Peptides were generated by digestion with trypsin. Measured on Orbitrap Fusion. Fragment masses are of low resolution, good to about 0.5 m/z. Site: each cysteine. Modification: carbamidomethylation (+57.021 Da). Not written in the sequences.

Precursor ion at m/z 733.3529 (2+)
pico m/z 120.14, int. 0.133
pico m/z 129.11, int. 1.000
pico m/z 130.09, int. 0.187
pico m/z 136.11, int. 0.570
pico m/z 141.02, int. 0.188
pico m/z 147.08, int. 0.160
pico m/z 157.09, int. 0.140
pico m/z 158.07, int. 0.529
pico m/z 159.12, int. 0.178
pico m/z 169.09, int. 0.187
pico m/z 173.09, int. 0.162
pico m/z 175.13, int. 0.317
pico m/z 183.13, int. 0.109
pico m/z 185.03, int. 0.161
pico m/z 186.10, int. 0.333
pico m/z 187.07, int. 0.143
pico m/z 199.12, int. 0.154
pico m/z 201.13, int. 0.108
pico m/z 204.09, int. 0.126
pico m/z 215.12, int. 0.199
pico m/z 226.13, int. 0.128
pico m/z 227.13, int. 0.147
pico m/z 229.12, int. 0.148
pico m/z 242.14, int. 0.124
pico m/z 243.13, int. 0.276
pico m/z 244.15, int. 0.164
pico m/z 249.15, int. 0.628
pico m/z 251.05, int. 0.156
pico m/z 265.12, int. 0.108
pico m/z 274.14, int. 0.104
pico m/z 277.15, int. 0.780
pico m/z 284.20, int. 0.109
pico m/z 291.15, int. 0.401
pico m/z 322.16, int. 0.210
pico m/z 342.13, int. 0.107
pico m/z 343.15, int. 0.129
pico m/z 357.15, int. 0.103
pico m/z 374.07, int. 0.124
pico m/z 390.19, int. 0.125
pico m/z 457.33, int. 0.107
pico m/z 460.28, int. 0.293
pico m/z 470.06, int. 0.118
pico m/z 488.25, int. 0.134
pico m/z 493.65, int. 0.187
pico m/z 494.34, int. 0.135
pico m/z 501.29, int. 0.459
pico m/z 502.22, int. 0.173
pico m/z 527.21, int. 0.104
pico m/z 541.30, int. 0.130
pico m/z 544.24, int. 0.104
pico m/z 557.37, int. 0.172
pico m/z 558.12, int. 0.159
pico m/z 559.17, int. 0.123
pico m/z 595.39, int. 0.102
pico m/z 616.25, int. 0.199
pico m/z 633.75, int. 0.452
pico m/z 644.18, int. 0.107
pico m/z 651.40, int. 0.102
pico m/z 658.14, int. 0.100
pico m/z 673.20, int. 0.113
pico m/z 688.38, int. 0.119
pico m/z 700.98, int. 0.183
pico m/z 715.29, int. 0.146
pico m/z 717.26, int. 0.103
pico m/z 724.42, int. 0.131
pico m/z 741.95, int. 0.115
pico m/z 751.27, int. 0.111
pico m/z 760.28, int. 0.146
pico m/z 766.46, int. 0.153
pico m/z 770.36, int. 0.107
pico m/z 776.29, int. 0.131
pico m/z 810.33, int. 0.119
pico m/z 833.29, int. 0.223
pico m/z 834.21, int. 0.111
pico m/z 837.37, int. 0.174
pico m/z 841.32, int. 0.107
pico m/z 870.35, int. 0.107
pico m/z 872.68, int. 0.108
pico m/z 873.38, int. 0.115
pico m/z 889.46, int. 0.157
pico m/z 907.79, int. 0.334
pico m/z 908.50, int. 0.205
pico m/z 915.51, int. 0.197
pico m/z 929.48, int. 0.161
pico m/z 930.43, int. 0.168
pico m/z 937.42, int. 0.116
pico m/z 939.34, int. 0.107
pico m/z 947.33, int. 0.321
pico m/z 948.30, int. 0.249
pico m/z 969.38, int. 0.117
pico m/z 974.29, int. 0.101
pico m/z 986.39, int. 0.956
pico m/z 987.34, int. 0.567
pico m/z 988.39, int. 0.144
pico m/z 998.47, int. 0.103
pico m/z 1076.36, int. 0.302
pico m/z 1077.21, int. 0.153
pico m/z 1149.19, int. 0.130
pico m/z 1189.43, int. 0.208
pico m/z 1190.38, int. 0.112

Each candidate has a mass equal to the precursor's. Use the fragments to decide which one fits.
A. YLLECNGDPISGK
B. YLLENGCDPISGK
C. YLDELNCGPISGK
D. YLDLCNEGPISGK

B, peptide YLLENGCDPISGK.

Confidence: 99%
Peak assignments: {"y1-H2O+": 129.11, "b2+": 277.15, "a2+": 249.15, "y5+": 501.29, "y3+": 291.15, "y2-H2O+": 186.10, "y9+": 947.33, "y10+": 1076.36, "y8+": 833.29, "y11+": 1189.43, "y6+ or b5-NH3+": 616.25, "y5+ isotope": 502.22, "y1+": 147.08, "y10+ isotope": 1077.21, "prec-H2O++": 724.42, "y7+": 776.29, "y2+": 204.09, "b3+": 390.19, "b6-NH3+": 673.20, "y11+ isotope": 1190.38, "y8+ isotope": 834.21, "y11++": 595.39}